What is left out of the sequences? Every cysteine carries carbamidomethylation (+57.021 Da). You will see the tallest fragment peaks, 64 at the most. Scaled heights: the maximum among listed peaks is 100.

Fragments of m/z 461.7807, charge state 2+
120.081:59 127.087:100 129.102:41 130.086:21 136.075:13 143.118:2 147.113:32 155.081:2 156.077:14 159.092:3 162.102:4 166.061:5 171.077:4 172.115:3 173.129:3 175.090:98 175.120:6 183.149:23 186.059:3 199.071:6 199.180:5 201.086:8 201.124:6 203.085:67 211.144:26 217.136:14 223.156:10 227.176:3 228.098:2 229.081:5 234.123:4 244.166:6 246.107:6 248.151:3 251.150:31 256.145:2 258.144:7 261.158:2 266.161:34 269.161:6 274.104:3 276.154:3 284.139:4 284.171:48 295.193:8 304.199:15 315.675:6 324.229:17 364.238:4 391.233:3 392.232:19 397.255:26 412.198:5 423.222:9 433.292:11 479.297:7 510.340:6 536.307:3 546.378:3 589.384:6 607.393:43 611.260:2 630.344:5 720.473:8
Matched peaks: y1 +K (147.113); y2 +H (284.171); y3 +L (397.255); y4 +I (510.340); y5 +P (607.393); y5²⁺ (304.199); y6 +L (720.473); b2 +AM (203.085); y1-H2O (129.102); y1-NH3 (130.086); y2-H2O (266.161); a2 (175.090); internal LPI (324.229)
ID: AMLPILHK (confidence 99%)
PTMs: none
Molecular formula: C43H75N11O9S
Precursor mass error: -0.2 ppm
Intensity explained: 48%
Bond coverage: 6 of 7
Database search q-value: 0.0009

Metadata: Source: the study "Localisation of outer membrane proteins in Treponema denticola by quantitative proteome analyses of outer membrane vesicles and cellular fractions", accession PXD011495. Derived from Treponema denticola ATCC 35405. The sample: strain: ATCC 35405. The proteins had been digested by trypsin. MS used: Q Exactive.